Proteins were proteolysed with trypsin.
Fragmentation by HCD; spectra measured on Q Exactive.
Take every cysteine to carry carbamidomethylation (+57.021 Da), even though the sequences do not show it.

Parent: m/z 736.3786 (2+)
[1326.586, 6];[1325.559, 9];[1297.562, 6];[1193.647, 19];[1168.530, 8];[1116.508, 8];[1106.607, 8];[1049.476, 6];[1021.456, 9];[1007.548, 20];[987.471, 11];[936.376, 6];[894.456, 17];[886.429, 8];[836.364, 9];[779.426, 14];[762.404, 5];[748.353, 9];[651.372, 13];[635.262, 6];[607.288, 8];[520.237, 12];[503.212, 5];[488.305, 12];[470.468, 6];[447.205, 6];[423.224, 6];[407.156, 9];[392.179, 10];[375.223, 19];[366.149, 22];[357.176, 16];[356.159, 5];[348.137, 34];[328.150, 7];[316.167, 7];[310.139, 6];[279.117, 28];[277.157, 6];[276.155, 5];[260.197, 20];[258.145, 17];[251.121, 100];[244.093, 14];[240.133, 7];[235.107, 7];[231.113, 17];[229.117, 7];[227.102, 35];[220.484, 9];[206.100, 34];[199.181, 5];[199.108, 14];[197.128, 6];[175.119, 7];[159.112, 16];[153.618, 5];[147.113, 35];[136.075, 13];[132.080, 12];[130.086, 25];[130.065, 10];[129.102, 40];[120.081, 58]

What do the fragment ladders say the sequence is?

The precursor has m/z 736.3786 and charge 2+, which gives a neutral mass of 1470.743 Da.

y series (read from the C-terminus; start 19.018, water plus a proton):
y1 147.113: +128.095 = K
y2 260.197: +113.084 = L/I
y3 375.223: +115.026 = D
y4 488.305: +113.082 = L/I
y5 651.372: +163.067 = Y
y6 779.426: +128.054 = Q
y7 894.456: +115.030 = D
y8 1007.548: +113.092 = L/I
y9 1106.607: +99.059 = V
y10 1193.647: +87.040 = S
What is left from the last y ion to MH+: 278.10 = maybe D + Y, or F + M; order not shown

b series, N-terminal residue first, counted from a proton (1.007):
b2 279.117: +278.110 = maybe D + Y, or F + M; order not shown
b3 366.149: +87.032 = S

Partial sequence: [gap 278.110]SVLDQYLDLK. I and L are not distinguished.

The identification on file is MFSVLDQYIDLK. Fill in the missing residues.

- MF: calculated 278.109, observed 278.110
Calculated mass 1470.743 Da; observed 1470.743 Da.

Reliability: 99%
Peak assignments: 251.121 is a2+, 120.081 is F immonium, 129.102 is y1-H2O+, 147.113 is y1+, 348.137 is b3-H2O+, 279.117 is b2+, 130.086 is y1-NH3+, 366.149 is b3+, 1007.548 is y8+, 260.197 is y2+, 1193.647 is y10+, 375.223 is y3+, 894.456 is y7+, 357.176 is int LDQ, 244.093 is int DQ, 779.426 is y6+, 136.075 is Y immonium, 651.372 is y5+, 488.305 is y4+, 520.237 is int LDQY, 392.179 is int YID, 407.156 is int DQY, 1106.607 is y9+, 235.107 is int FS, 229.117 is int LD, 277.157 is int YI, 447.205 is b4-H2O+, 762.404 is y6-NH3+